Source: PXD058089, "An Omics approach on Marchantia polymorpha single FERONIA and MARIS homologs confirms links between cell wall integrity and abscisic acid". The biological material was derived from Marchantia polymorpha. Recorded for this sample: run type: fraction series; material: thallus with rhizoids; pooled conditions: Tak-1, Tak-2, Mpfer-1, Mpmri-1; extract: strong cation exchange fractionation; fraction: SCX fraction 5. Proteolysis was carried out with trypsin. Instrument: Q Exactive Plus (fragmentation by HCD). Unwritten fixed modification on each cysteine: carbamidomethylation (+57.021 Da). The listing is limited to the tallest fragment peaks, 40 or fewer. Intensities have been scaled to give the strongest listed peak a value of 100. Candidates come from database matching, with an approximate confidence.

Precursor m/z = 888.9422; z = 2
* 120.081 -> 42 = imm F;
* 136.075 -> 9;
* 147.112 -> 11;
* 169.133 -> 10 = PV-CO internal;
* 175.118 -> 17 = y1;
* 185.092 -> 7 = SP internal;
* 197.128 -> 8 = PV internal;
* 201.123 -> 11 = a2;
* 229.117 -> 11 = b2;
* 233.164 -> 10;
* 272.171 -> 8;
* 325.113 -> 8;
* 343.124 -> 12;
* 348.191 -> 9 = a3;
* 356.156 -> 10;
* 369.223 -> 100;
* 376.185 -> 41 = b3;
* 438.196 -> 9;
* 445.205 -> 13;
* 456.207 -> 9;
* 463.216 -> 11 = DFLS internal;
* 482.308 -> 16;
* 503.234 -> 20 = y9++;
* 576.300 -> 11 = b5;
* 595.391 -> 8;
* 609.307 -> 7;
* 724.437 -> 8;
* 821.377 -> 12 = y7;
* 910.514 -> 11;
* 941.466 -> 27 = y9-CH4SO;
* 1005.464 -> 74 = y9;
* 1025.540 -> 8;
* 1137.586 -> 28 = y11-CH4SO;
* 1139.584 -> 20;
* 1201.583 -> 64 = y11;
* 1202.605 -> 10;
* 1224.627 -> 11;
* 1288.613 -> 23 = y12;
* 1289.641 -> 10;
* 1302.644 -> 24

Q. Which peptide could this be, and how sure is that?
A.
  LDFLSPVPSPDLSM(ox)SR 99%

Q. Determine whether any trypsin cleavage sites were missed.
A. None present.

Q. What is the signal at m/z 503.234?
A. m/z 503.234, ion y9++, the last 9 residues (PSPDLSMSR), charge 2+.

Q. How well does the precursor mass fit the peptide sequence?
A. Compared with the calculated m/z (888.9455), the error amounts to -3.7 ppm.